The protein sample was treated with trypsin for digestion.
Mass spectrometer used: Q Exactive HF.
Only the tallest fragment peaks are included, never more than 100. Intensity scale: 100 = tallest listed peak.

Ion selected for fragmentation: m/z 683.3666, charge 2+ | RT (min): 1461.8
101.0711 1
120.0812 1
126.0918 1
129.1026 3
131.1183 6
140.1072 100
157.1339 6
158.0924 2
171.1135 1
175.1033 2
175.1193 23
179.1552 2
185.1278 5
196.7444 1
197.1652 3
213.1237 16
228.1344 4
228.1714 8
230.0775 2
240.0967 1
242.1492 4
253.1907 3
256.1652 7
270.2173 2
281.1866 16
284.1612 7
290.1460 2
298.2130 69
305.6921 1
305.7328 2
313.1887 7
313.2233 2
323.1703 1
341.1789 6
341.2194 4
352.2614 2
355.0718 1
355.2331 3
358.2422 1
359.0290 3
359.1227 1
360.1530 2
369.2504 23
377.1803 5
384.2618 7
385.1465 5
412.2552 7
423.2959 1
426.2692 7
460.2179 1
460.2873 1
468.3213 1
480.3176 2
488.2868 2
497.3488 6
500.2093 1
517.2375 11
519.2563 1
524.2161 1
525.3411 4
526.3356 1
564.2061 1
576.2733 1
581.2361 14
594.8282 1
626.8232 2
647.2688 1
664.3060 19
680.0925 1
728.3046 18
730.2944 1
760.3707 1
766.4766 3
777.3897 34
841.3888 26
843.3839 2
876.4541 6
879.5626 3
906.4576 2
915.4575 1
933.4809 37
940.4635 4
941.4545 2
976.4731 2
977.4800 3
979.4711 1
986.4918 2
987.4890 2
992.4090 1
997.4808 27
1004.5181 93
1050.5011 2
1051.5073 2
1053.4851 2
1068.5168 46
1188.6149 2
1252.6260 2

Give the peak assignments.
175.1193 y1+ +R, 290.1460 y2+ +D, 377.1803 y3+ +S, 524.2161 y4+ +M(+15.99), 581.2361 y5+ +G, 728.3046 y6+ +F, 841.3888 y7+ +L, 940.4635 y8+ +V, 997.4808 y9+ +G, 1068.5168 y10+ +A, 626.8232 y11++ +K(+56.03), 298.2130 b2+ +LK(+56.03), 369.2504 b3+ +A, 426.2692 b4+ +G, 525.3411 b5+ +V, 158.0924 y1-NH3+, 360.1530 y3-NH3+, 460.2179 y4-CH4SO+, 517.2375 y5-CH4SO+, 564.2061 y5-NH3+, 664.3060 y6-CH4SO+, 777.3897 y7-CH4SO+, 876.4541 y8-CH4SO+, 933.4809 y9-CH4SO+, 979.4711 y9-H2O+, 1004.5181 y10-CH4SO+, 1050.5011 y10-H2O+, 281.1866 b2-NH3+, 270.2173 a2+, 497.3488 a5+, 228.1344 internal AGV, 313.1887 internal K(+56.03)AG, 341.2194 internal AGVL, 412.2552 internal K(+56.03)AGV, 120.0812 Imm-F, 1051.5073 y10-H2O+ isotope

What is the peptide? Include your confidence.
1) LK(+56.03)AGVLFGM(+15.99)SDR | fairly confident, 90%

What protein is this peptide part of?
Dopamine beta-hydroxylase (DBH, P09172), residues 81 to 92.

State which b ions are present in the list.
b2, b3, b4 and b5.

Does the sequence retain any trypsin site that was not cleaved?
It has none.